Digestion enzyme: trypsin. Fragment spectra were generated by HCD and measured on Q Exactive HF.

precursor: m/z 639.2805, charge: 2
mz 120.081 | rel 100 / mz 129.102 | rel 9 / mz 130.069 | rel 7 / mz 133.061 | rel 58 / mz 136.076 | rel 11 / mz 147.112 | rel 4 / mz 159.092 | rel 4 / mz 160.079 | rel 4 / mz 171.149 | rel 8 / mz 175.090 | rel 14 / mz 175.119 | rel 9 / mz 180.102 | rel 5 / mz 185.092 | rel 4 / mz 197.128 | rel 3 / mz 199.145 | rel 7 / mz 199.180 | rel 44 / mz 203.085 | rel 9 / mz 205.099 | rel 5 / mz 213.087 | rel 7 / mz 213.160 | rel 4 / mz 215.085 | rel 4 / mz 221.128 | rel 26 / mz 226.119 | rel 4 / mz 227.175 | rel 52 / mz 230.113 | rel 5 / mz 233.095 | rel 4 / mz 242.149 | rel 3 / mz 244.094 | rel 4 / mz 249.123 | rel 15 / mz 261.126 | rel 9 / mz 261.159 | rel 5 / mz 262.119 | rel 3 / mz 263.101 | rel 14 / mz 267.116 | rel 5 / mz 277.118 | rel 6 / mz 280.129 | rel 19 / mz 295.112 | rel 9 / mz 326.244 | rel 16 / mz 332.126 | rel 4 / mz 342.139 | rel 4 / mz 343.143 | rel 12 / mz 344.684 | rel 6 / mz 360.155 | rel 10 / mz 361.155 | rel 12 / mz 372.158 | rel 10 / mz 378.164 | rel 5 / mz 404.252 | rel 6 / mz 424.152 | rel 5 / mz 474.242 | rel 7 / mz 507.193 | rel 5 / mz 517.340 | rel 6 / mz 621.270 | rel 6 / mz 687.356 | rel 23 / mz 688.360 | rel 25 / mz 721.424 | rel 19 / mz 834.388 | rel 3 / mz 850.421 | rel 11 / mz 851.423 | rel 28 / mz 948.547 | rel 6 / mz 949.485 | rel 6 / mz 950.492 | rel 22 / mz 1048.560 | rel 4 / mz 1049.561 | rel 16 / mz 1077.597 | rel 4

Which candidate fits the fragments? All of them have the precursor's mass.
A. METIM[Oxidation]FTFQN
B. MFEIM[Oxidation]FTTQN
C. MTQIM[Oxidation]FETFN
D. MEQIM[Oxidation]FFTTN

Chosen: C (MTQIM[Oxidation]FETFN).

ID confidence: very high
Ions assigned:
120.081  F immonium
133.061  y1
205.099  a2
215.085  b2-H2O
233.095  b2
262.119  y2-H2O
263.101  y2-NH3
280.129  y2
343.143  b3-H2O
360.155  int FET-H2O
361.155  b3
378.164  int FET
424.152  int M[Oxidation]FE
474.242  b4
621.270  b5